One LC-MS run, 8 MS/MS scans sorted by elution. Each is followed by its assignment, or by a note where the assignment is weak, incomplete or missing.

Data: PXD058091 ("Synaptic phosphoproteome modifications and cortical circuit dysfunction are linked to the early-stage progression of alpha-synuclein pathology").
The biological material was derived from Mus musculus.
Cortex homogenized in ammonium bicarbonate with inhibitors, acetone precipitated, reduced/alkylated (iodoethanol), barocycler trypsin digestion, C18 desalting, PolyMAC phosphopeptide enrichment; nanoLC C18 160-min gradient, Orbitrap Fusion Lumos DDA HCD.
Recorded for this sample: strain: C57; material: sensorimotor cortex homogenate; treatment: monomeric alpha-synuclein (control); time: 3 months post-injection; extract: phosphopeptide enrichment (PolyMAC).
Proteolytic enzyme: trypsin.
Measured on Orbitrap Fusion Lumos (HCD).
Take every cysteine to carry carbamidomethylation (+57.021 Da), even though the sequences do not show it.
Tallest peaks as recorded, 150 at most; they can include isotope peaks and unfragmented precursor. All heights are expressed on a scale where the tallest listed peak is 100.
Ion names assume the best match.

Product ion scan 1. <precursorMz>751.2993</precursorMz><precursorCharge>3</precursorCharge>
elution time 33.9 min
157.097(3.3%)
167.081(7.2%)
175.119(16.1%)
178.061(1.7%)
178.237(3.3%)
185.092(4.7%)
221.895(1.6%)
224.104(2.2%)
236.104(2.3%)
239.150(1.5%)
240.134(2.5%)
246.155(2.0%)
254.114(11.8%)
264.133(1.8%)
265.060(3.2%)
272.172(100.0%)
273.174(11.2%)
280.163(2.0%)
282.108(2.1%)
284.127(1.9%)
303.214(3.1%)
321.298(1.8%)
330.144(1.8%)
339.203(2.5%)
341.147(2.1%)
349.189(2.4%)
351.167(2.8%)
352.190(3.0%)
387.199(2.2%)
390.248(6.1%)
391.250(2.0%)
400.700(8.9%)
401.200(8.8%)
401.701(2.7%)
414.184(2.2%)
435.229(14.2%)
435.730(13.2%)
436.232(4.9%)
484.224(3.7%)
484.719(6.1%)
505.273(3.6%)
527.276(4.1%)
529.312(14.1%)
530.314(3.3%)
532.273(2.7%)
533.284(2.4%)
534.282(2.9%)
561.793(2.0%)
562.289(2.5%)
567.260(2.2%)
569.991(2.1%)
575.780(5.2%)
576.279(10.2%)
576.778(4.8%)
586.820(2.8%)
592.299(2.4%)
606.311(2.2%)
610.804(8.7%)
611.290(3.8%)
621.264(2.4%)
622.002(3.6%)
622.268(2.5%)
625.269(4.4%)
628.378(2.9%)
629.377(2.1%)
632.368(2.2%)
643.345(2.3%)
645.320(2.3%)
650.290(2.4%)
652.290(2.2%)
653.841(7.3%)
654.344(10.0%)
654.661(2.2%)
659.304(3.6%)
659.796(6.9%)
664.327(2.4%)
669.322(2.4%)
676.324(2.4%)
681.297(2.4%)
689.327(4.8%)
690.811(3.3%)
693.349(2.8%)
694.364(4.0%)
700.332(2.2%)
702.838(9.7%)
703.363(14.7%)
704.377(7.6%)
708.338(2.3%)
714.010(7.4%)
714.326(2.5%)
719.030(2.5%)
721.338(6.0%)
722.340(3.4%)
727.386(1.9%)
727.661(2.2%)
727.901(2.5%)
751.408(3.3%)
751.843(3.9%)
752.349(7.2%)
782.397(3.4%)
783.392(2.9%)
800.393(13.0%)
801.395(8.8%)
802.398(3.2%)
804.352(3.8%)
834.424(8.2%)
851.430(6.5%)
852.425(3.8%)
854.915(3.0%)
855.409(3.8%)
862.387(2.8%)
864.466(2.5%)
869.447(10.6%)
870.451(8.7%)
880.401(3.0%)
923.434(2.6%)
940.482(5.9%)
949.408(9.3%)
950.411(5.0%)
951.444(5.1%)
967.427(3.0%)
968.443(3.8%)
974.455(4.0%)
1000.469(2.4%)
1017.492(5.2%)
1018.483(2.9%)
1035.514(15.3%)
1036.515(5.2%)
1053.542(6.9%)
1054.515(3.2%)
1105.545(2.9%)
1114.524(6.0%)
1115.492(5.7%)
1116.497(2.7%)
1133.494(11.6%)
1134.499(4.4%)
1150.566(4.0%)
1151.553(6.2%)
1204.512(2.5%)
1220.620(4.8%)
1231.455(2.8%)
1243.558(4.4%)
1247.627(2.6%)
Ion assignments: y1 = 175.12, y2 = 303.21, y6++ = 352.19, y3 = 390.25, y3 13C = 391.25, y8-H3PO4++ = 435.23, y8-H3PO4++ 13C = 435.73, y8-H3PO4++ 13C2 = 436.23, y4 = 505.27, y10-H3PO4++ = 527.28, y12-H3PO4++ = 659.30, y14-H2O++ = 804.35, y8-H3PO4 = 869.45, y8-H3PO4 13C = 870.45, y8-H2O = 949.41, y8-H2O 13C = 950.41, y8 = 967.43, y10-H3PO4 = 1053.54, y10-H2O = 1133.49, y10-H2O 13C = 1134.50
Top candidate: MGPSSS(+79.97)PIPS(+79.97)PSPS(+79.97)PTDSKR (30%) / MGPSSSPIPS(+79.97)PS(+79.97)PS(+79.97)PTDSKR (20%) / MGPSSS(+79.97)PIPSPS(+79.97)PS(+79.97)PTDSKR (10%) / MGPSS(+79.97)SPIPS(+79.97)PSPS(+79.97)PTDSKR (10%)
These differ only in where the modification sits.

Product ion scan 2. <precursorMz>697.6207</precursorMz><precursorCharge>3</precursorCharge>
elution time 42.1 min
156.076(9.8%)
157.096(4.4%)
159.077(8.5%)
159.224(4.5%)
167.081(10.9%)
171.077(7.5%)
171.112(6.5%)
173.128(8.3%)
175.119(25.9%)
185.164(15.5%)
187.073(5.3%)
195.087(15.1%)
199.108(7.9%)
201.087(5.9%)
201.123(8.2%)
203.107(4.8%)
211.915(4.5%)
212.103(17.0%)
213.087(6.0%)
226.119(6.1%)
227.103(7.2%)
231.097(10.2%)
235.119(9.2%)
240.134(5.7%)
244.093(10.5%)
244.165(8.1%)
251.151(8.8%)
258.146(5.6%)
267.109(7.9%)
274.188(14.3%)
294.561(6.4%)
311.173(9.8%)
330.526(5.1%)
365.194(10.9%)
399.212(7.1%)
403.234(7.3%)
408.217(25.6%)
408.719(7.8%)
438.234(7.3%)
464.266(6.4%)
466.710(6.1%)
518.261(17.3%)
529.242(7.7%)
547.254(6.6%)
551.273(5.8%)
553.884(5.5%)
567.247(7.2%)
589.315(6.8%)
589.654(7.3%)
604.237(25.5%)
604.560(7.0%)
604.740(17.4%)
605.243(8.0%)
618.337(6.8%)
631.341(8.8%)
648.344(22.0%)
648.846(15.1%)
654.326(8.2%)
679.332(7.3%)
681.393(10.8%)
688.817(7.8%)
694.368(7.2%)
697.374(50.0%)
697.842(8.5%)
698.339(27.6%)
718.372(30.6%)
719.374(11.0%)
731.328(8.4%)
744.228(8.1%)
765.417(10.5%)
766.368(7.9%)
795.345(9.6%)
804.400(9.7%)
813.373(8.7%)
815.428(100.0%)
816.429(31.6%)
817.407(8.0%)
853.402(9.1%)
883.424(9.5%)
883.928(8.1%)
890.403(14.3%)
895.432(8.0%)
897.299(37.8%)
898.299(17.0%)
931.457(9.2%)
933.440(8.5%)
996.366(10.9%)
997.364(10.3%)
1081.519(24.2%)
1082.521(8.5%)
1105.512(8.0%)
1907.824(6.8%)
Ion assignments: y1 = 175.12, b2 = 195.09, y2 = 274.19, y7-H2O++ = 399.21, y3 = 403.23, y7++ = 408.22, y7++ 13C = 408.72, y4 = 518.26, y5 = 631.34, y6 = 718.37, y6 13C = 719.37, b8 = 813.37, y7 = 815.43, y7 13C = 816.43
Top candidate: GHSETSTLS(+79.97)S(+79.97)QPSIDEVR at M+1 (50%) / GHSETS(+79.97)TLS(+79.97)SQPSIDEVR at M+1 (5%) / GHS(+79.97)ETSTLS(+79.97)SQPSIDEVR at M+1 (5%)
These differ only in where the modification sits.

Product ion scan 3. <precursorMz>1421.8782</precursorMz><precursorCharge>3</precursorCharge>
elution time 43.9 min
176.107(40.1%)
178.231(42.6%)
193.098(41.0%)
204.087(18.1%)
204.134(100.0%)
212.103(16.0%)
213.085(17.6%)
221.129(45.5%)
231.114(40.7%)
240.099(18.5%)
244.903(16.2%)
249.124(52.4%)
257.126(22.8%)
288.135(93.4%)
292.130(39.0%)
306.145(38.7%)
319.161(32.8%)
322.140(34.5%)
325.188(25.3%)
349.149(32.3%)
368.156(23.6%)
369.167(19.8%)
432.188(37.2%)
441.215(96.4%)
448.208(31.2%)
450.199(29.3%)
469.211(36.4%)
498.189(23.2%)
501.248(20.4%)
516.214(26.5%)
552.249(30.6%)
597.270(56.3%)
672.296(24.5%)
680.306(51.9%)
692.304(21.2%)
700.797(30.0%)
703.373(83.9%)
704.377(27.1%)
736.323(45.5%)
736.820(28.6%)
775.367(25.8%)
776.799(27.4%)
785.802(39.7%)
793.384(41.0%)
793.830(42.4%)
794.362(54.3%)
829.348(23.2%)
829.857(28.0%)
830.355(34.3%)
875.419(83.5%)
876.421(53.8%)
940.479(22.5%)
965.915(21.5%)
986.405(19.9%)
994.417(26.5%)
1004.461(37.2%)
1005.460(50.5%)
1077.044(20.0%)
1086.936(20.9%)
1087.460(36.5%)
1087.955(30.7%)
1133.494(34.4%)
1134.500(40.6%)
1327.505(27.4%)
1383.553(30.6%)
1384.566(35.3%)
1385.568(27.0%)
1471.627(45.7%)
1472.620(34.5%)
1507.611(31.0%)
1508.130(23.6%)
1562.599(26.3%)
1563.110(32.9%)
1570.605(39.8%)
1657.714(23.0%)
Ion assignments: no assignments
Top candidate: unknown

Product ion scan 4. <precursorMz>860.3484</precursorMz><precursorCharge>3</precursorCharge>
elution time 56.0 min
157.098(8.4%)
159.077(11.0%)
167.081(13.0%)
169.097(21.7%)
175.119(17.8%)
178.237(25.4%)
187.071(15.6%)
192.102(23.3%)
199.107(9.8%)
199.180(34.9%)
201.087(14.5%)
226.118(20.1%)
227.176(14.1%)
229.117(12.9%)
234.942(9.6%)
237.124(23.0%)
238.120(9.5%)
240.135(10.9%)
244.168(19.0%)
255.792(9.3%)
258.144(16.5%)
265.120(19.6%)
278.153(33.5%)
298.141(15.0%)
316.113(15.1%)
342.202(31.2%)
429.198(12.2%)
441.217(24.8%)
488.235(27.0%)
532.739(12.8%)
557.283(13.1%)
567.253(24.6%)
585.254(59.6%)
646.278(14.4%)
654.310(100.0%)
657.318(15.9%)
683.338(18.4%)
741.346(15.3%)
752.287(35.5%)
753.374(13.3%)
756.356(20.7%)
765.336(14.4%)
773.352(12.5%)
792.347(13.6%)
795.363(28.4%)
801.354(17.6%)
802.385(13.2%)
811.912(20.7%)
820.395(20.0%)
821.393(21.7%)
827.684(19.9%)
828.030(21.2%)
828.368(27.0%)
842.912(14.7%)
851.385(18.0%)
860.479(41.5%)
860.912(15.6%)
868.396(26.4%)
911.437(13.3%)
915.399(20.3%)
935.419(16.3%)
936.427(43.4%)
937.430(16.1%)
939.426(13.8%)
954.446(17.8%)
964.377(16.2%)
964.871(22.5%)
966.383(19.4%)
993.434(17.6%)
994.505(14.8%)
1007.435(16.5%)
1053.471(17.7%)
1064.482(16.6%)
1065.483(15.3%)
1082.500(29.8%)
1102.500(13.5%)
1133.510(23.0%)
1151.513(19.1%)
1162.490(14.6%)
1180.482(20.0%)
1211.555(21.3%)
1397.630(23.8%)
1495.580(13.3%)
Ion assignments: a2 = 237.12, b2 = 265.12, y2 = 278.15, y3 = 441.22, y8++ = 532.74, y9-H3PO4++ = 567.25, y5 = 683.34, y6-H2O = 802.39, y6 = 820.40, b7-H2O = 821.39, p-H3PO4+++ = 827.68, y7 = 935.42, b8-H2O = 936.43, b8-H2O 13C = 937.43, b8 = 954.45, b17-H3PO4++ = 964.38, b17-H3PO4++ 13C = 964.87, b9-H2O = 993.43, y8 = 1064.48, y8 13C = 1065.48, b10 = 1082.50, y9-H3PO4 = 1133.51, b11-H3PO4 = 1151.51
Top candidate: YTMSRSLDGAS(+79.97)VS(+79.97)EN(+0.98)HEIYMK (70%)

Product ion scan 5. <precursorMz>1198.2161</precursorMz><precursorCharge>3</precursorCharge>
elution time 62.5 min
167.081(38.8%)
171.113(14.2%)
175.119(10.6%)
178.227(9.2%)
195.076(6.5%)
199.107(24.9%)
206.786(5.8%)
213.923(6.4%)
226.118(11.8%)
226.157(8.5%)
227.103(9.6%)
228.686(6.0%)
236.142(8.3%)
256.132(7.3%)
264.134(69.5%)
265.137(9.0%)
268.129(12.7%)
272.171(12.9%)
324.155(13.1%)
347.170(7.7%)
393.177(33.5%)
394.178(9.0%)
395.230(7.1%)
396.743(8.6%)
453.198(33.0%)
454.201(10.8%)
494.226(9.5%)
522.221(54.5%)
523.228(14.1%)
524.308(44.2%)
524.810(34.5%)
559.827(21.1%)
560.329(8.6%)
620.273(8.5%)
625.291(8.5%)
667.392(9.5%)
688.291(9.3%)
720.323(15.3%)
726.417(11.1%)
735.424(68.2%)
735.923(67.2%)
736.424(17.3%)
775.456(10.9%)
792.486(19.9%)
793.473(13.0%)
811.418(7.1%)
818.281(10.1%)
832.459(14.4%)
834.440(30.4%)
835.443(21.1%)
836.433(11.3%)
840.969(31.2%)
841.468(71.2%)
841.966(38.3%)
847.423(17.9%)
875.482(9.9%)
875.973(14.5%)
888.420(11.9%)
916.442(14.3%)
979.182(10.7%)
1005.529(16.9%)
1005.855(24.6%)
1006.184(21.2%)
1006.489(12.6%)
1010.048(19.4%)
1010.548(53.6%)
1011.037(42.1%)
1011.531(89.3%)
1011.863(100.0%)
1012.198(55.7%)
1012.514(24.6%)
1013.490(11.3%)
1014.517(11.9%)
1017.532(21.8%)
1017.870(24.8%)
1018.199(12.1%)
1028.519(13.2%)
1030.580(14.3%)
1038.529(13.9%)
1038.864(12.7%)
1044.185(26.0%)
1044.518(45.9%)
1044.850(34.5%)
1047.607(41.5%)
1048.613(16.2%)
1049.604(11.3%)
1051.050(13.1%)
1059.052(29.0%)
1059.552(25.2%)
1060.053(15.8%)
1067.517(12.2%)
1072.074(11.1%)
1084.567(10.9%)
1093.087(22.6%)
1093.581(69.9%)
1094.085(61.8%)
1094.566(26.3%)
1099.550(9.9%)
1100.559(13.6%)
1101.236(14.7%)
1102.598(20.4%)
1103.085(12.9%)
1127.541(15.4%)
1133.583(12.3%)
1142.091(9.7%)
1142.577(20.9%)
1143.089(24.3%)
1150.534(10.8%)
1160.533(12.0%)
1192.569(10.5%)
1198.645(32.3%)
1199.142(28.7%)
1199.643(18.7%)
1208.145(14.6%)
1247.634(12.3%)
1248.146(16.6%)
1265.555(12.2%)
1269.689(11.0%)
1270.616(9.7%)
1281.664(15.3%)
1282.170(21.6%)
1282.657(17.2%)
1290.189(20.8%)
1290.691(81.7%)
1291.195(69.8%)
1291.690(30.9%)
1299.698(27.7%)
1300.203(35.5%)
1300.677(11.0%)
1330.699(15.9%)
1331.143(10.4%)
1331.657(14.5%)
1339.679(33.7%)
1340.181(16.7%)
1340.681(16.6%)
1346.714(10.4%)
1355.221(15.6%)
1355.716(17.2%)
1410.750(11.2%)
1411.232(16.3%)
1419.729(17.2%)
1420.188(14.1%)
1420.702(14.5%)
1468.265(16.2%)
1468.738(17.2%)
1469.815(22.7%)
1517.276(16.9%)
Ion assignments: a2 = 171.11, y1 = 175.12, b2 = 199.11, b3-H3PO4 = 268.13, y2 = 272.17, int. PPE = 324.16, int. PSPL = 395.23, y7++ = 396.74, int. PPEE = 453.20, int. PPEE 13C = 454.20, y10++ = 524.31, y10++ 13C = 524.81, y11++ = 559.83, y11++ 13C = 560.33, b7-H3PO4 = 720.32, y14-H2O++ = 726.42, y14++ = 735.42, y14++ 13C = 735.92, y14++ 13C2 = 736.42, y7-NH3 = 775.46, y7 = 792.49, b7 = 818.28, y16-NH3++ = 832.46, y16++ = 840.97, y17-H3PO4++ = 875.48, y20-H3PO4++ = 1010.05, y10-NH3 = 1030.58, y10 = 1047.61, y10 13C = 1048.61, y20++ = 1059.05, y20++ 13C = 1059.55, y20++ 13C2 = 1060.05, y22-H3PO4++ = 1142.09, y25-NH3++ = 1331.14, y14 = 1469.82
Top candidate: TPS(+79.97)PPEEPSPLPS(+79.97)PTAS(+79.97)PNHTLAPASPAPVRPR (55%) / TPS(+79.97)PPEEPS(+79.97)PLPSPTAS(+79.97)PNHTLAPASPAPVRPR (20%) / TPSPPEEPS(+79.97)PLPS(+79.97)PTAS(+79.97)PNHTLAPASPAPVRPR (5%)
These differ only in where the modification sits.

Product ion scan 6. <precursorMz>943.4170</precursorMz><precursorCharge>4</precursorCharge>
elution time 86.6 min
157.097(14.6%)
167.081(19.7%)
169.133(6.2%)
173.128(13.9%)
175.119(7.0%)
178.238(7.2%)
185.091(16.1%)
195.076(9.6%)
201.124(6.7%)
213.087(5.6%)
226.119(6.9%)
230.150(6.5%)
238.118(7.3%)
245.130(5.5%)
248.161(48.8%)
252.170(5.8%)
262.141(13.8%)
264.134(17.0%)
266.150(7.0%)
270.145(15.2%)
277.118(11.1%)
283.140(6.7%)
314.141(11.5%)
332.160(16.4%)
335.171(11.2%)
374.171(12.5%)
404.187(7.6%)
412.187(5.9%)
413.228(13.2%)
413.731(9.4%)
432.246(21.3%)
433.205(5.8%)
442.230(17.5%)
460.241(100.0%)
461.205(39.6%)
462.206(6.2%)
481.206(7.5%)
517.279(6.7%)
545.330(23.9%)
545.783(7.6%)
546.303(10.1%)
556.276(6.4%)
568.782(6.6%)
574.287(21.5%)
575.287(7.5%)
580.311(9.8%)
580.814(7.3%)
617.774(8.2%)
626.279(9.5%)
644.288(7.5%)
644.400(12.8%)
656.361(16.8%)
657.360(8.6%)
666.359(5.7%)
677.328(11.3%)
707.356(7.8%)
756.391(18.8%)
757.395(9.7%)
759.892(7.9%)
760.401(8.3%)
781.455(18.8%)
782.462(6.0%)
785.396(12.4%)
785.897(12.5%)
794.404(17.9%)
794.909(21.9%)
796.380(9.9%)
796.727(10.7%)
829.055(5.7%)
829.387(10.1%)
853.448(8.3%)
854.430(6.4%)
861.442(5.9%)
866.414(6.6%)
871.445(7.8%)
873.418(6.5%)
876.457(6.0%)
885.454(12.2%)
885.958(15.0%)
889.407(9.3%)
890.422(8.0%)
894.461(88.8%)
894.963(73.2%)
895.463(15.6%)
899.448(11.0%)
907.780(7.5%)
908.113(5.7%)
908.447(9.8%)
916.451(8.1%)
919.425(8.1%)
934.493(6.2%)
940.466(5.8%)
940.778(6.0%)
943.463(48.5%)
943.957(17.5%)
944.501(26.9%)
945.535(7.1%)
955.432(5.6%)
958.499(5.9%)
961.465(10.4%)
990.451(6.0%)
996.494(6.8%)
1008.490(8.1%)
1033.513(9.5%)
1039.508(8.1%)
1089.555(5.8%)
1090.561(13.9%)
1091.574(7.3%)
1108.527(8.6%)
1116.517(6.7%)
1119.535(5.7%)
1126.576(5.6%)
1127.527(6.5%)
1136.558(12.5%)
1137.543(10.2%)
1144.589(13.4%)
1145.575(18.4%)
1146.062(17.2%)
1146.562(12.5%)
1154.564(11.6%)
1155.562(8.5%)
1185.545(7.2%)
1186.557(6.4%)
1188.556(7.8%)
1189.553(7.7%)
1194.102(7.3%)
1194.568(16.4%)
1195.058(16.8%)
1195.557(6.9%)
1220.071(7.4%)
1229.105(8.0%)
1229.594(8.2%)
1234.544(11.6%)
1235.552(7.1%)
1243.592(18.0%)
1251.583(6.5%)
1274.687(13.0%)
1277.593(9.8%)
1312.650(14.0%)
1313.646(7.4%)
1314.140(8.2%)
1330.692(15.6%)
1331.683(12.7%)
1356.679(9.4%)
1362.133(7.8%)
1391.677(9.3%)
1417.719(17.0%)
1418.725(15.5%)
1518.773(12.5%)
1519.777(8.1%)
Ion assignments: no assignments
Top candidate: none found

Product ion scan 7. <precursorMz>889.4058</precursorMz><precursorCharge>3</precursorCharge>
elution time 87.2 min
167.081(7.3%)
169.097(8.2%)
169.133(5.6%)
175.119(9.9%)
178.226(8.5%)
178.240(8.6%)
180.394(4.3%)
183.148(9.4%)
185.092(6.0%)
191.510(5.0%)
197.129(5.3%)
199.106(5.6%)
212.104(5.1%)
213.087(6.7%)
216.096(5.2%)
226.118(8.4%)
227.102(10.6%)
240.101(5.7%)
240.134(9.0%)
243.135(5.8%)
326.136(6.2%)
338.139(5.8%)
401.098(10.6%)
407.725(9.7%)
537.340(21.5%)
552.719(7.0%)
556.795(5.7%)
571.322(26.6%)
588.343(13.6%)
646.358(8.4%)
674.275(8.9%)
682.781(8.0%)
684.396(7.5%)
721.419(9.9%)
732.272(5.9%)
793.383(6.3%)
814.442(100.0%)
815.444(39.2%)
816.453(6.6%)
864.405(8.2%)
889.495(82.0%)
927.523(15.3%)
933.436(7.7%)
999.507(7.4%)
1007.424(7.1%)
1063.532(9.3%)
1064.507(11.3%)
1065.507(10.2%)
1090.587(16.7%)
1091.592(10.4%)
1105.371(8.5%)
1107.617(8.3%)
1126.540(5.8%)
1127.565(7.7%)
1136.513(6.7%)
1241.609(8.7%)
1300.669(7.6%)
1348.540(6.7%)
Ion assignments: y7++ = 407.73, y5-NH3 = 571.32, y5 = 588.34, b12-H3PO4++ = 682.78, y7 = 814.44, y7 13C = 815.44, y7 13C2 = 816.45, y14++ = 864.41, y8 = 927.52, y9 = 1090.59, y9 13C = 1091.59
Top candidate: QNS(+79.97)ATERADS(+79.97)IEIYIPEAQTRL at M+1 (50%) / QNS(+79.97)AT(+79.97)ERADSIEIYIPEAQTRL at M+1 (20%) / QNSAT(+79.97)ERADS(+79.97)IEIYIPEAQTRL at M+1 (20%)
These differ only in where the modification sits.
Protein match: Disks large-associated protein 2 (Dlgap2, Q8BJ42)

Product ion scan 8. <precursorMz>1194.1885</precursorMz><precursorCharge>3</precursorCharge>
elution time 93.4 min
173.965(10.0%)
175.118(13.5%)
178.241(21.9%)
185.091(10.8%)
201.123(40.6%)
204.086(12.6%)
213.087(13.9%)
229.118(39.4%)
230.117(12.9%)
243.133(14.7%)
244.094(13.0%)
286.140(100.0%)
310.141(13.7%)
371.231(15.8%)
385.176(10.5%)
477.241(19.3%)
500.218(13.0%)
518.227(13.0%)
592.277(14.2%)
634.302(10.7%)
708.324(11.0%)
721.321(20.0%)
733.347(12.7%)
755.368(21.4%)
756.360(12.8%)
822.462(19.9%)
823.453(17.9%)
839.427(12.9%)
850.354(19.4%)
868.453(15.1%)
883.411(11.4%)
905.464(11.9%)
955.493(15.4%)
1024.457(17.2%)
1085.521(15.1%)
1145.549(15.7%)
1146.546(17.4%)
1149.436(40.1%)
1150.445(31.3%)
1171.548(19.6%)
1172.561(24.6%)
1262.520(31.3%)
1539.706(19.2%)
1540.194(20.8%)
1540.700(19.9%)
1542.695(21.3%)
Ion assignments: y1 = 175.12, int. PD-CO = 185.09, a2 = 201.12, int. PD = 213.09, b2 = 229.12, y4-H2O++ = 230.12, int. EL = 243.13, b3 = 286.14, int. PPD = 310.14, y4 = 477.24, y7 = 850.35, y10-H3PO4 = 1149.44, y10-H3PO4 13C = 1150.45, y11-H3PO4 = 1262.52
Top candidate: DLGLPPDSASTVLSSELESSSFIDS(+79.97)DEEDNTSR at M+1 (90%)
Molecular formula: C144H228N37O67P | Cleavages seen: 5 of 32 | Protein match: Segment polarity protein dishevelled homolog DVL-1 (Dvl1, P51141)